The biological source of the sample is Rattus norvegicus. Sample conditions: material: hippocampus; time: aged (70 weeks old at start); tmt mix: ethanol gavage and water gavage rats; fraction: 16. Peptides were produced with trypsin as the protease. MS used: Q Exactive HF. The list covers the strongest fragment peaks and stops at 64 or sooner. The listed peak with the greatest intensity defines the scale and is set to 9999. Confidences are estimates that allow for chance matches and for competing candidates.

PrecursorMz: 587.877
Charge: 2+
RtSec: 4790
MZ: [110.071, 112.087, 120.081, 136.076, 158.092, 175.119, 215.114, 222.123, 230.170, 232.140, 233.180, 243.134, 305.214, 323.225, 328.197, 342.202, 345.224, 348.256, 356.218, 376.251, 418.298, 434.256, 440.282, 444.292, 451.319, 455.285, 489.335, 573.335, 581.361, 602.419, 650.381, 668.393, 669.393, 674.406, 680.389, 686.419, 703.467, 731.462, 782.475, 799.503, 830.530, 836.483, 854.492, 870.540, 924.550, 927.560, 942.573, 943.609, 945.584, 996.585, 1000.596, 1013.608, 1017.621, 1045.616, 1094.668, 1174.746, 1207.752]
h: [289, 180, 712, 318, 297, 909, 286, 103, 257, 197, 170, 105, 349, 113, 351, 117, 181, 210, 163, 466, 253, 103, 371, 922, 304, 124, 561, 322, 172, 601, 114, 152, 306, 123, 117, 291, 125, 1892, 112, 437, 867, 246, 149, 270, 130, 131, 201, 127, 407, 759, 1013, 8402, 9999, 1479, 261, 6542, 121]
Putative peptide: [TMTpro]-ALLEVLGR (prob. 99%)
Modified residues: a TMTpro tag on the N-terminus
Chemical formula: C47[13C]7H96N12[15N]2O14
Calculated mass: 1173.7406 Da
Intensity explained: 38%
Protein: Hydroxyacylglutathione hydrolase, mitochondrial (Hagh, O35952)
Measured neutral mass: 1173.739 Da
Order not fixed by the main ion series: none
Annotation: 1174.75: prec, 731.46: b4, 444.29: y4, 175.12: y1, 830.53: b5, 602.42: b3, 489.34: b2, 376.25: b1, 799.50: y7, 328.20: y3-NH3, 305.21: whole tag, 573.34: y5, 669.39: y6-NH3, 158.09: y1-NH3, 686.42: y6, 215.11: y2-NH3, 348.26: a1, 232.14: y2, 345.22: y3, 112.09: R-NH3 immonium, 356.22: int LLE, 943.61: b6, 703.47: a4, 455.29: int LLEV, 342.20: int LEV, 782.48: y7-NH3